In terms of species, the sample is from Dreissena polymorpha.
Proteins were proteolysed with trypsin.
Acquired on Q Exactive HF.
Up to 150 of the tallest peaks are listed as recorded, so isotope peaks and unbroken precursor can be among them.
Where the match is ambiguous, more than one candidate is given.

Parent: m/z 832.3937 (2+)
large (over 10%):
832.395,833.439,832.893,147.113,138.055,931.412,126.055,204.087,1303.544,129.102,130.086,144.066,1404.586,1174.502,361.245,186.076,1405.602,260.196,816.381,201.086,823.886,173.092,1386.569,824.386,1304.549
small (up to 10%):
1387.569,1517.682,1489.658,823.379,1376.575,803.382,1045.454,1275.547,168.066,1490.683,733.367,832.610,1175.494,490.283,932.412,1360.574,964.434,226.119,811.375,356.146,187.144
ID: unidentified
Measured neutral mass: 1662.773 Da